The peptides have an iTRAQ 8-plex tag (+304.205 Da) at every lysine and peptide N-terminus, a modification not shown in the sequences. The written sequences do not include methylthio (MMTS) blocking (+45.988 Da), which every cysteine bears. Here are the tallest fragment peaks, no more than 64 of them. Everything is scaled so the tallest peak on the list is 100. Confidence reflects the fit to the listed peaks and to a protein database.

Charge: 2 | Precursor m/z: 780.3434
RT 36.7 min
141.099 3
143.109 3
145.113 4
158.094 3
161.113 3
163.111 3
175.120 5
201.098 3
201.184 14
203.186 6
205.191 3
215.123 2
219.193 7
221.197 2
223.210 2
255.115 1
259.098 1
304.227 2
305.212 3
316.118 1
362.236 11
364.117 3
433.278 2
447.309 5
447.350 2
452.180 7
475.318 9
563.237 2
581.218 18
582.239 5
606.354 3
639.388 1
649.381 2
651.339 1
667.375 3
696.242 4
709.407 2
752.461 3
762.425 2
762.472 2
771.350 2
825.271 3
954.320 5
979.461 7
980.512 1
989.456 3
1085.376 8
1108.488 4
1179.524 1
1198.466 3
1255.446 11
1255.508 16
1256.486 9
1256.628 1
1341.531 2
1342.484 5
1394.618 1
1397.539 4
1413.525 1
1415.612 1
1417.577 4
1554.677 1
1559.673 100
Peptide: GIMEEDEACGR 99%
Monoisotopic mass: 1558.6733 Da; Mass error: -0.6 ppm; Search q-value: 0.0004; Observed mass: 1558.672 Da; Residues whose order the peaks leave open: A8-G10
Fragment annotation: 1559.673: prec; 581.218: y5; 362.236: b1; 475.318: b2; 1085.376: y9; 452.180: y4; 979.461: b6; 954.320: y8; 175.120: y1; 696.242: y6; 606.354: b3; 364.117: y3-NH3; 1198.466: y10; 158.094: y1-NH3; 305.212: intact tag; 825.271: y7; 771.350: prec-H2O++

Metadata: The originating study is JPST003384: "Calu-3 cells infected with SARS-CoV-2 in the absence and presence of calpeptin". The sample analysed here came from Homo sapiens. Experimental condition: strain: Calu-3; material: cells. Digestion: trypsin. These spectra were measured on TripleTOF 5600.